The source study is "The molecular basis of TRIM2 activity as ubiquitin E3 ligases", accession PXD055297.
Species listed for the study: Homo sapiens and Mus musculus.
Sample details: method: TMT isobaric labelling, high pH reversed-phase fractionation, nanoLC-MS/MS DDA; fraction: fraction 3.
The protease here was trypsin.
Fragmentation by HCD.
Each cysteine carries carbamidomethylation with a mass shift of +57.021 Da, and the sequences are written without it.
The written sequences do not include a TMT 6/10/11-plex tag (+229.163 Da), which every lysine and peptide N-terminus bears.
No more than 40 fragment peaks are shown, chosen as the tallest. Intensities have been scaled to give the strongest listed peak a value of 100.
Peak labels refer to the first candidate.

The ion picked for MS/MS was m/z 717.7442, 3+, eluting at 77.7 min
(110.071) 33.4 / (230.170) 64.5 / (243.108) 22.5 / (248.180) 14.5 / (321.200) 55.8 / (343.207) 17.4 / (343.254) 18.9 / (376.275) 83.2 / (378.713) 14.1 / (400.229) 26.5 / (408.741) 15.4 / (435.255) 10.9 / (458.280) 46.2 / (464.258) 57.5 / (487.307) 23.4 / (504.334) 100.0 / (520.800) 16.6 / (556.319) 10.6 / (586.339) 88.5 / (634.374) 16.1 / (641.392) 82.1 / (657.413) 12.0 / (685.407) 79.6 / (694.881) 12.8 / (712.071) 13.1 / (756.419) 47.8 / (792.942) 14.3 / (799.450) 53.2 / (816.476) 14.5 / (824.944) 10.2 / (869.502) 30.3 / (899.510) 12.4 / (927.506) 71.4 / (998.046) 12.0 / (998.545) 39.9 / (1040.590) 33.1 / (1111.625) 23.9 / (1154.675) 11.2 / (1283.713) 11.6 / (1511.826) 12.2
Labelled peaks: 376.275: y1 +K, 504.334: y2 +Q, 641.392: y3 +H, 321.200: y3(2+), 756.419: y4 +D, 378.713: y4(2+), 869.502: y5 +L, 435.255: y5(2+), 998.545: y6 +E, 1111.625: y7 +L, 556.319: y7(2+), 343.254: b1 +I, 458.280: b2 +D, 586.339: b3 +Q, 685.407: b4 +V, 799.450: b5 +N, 927.506: b6 +Q, 1040.590: b7 +L, 487.307: y2-NH3, 657.413: a4, 899.510: a6, 712.071: precursor-NH3(3+), 243.108: int. NQ, 110.071: Imm-H, 230.170: intact tag
Peptide candidates:
  IDQVNQLLELDHQK (99%)
Modified residues: only the fixed ones
Calculated monoisotopic mass: 2150.2101 Da
Share of listed intensity explained: 80%
Bond coverage: 13 of 13
Neutral mass: 2150.211 Da
Residues the ladder does not order: none